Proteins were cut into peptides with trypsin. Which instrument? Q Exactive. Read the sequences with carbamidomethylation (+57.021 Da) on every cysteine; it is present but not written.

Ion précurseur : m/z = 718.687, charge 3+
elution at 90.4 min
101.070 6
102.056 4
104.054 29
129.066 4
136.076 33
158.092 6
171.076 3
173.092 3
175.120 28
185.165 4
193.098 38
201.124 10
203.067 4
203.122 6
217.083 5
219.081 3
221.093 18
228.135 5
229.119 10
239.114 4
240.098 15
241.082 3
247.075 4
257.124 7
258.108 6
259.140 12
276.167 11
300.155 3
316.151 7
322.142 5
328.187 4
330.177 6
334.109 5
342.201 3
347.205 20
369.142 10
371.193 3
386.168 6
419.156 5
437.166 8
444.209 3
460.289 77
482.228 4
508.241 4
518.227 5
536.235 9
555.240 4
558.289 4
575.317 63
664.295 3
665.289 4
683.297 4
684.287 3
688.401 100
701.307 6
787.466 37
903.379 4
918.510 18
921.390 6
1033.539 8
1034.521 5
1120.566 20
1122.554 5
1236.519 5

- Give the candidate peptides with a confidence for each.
  GYTDVQQELSDMVLDLATR 99%

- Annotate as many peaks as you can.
  688.40 y6; 460.29 y4; 575.32 y5; 193.10 a2; 787.47 y7; 136.08 immonium Y; 104.05 immonium M; 175.12 y1; 347.21 y3; 1120.57 y10; 221.09 b2; 918.51 y8; 240.10 int. QE-H2O; 259.14 y2-NH3; 276.17 y2; 201.12 int. LS; 229.12 int. LD; 536.24 b5; 1033.54 y9; 437.17 b4; 316.15 int. TDV; 257.12 int. QQ; 258.11 int. QE; 101.07 immonium Q; 158.09 y1-NH3; 330.18 y3-NH3; 386.17 int. QQE; 921.39 b8; 334.11 int. SDM; 518.23 b5-H2O; 419.16 b4-H2O; 322.14 b3; 228.14 int. VQ; 217.08 int. TD; 508.24 a5; 558.29 y5-NH3; 102.06 immonium E; 328.19 int. VLD; 903.38 b8-H2O; 203.07 int. SD; 247.08 int. DM; 342.20 int. LDL; 219.08 int. DM-CO; 664.30 b6; 300.16 int. DLA; 173.09 int. AT; 444.21 int. TDVQ; 371.19 int. QEL